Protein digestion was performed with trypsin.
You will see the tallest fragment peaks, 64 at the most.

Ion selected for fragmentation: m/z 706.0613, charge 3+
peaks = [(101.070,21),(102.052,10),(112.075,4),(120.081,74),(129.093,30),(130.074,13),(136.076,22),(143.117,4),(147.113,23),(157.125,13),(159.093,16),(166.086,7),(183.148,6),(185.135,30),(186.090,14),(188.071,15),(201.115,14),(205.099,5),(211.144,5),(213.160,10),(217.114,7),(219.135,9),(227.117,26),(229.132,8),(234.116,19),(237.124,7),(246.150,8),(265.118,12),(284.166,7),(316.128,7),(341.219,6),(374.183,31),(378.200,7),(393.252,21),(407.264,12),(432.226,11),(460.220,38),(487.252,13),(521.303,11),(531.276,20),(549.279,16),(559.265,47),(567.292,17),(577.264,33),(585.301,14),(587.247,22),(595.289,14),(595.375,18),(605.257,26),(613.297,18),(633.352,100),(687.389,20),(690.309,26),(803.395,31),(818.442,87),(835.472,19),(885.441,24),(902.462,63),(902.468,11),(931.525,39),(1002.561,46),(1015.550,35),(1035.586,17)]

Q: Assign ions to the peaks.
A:
  147.11 y1 +K
  407.26 y3 +FI
  818.44 y7
  931.53 y8 +I
  1002.56 y9 +A
  690.31 b6
  803.40 b7 +I
  902.46 b8 +V
  1015.55 b9 +I
  885.44 b8-NH3
  213.16 int(IV)
  341.22 int(VAIG)
  487.25 int(PEFI)
  101.07 imm(Q)
  120.08 imm(F)

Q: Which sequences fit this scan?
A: FLENADIVIVAIGQPEFIK (very strong, 99%)

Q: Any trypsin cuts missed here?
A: No missed sites.

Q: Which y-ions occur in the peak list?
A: y1, y3, y7, y8 and y9.

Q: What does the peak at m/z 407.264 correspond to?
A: The signal at m/z 407.264 corresponds to y3, namely the last 3 residues (FIK), charge 1+.

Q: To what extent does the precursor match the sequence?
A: The theoretical m/z is 706.0611, which gives an error of +0.2 ppm.